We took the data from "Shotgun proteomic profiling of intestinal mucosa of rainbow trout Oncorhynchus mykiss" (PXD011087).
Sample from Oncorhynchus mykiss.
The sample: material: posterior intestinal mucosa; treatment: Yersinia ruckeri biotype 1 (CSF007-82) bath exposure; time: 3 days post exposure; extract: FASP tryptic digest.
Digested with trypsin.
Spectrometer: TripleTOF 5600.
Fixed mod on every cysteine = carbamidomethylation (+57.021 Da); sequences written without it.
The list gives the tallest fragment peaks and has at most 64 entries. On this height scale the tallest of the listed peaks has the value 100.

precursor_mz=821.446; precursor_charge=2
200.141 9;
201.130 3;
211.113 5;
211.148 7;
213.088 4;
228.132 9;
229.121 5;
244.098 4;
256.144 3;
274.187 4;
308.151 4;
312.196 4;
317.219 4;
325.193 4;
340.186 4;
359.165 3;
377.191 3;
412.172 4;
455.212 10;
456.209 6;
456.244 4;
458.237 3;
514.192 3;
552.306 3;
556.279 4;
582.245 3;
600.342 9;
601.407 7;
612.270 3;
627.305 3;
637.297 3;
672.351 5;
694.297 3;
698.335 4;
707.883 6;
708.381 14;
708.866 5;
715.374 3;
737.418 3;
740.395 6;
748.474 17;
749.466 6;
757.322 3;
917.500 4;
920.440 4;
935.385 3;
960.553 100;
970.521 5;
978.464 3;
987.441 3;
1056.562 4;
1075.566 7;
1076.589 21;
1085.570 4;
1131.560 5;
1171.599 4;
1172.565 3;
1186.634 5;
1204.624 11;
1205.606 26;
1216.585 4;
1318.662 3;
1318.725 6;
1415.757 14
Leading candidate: LNPLEDPDFTLIVR [near certain]
Elemental formula: C75H120N18O23
Calculated monoisotopic mass: 1640.8774 Da
Matched intensity: 42%
Backbone bonds with an ion: 8 of 13
Measured neutral mass: 1640.877 Da
Order not shown by the fragments: L1-N2, P7-D8, T10-I12, V13-R14
Labelled peaks: {"a2": 200.141, "b2": 228.132, "y2": 274.187, "b3": 325.193, "int PLE": 340.186, "int PLED": 455.212, "y5": 601.407, "y12(2+)": 707.883, "y6": 748.474, "y8": 960.553, "y9": 1075.566, "y10": 1204.624}